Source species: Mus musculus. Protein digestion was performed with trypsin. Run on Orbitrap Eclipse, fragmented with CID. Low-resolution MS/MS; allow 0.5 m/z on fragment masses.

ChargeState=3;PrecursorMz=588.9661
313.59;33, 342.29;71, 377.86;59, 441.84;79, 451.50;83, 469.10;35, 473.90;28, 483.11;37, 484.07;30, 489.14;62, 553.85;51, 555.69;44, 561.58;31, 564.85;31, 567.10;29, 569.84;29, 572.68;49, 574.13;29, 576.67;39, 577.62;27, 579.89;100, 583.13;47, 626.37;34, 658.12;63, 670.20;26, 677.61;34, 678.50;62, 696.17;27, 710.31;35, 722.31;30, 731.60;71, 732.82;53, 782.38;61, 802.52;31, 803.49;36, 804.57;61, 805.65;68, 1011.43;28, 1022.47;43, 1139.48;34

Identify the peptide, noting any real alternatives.
(+304.21)-ALHGAQTSDEERF
Confidence in the match: firm

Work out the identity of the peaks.
313.59 b3²⁺, 342.29 b4²⁺, 377.86 b5²⁺, 441.84 b6²⁺, 489.14 b2, 583.13 prec-H2O³⁺, 626.37 b3, 658.12 b10²⁺, 722.31 b11²⁺, 782.38 y6, 1011.43 y8, 1139.48 y10

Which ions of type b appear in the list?
b2, b3, b4, b5, b6, b10 and b11.

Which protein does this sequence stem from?
SRA stem-loop-interacting RNA-binding protein, mitochondrial (Slirp, Q9D8T7), residues 98 to 110.